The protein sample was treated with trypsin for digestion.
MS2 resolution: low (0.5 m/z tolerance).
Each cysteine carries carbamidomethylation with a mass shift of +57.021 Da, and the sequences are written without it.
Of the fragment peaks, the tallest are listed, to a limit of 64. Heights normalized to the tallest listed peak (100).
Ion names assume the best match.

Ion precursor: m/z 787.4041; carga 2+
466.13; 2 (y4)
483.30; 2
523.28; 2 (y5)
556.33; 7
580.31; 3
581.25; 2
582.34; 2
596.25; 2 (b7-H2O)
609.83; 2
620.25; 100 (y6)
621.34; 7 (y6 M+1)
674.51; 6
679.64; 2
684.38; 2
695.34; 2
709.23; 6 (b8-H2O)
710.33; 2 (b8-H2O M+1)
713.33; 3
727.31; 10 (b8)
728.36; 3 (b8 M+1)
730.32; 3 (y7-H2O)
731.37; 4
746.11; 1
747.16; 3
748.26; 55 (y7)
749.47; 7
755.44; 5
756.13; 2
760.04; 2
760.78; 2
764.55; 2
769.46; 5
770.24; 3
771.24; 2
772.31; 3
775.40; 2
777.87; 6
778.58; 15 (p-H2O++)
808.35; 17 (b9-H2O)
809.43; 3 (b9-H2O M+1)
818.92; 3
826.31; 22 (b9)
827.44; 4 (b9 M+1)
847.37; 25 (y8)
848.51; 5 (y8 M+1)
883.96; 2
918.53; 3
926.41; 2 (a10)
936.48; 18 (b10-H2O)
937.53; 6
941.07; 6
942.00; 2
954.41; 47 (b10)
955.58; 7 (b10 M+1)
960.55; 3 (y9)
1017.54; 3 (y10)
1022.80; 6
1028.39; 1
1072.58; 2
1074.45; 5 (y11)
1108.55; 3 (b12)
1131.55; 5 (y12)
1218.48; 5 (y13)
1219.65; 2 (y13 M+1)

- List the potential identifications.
  LLESGGGLVQPGGSM(ox)R (99%)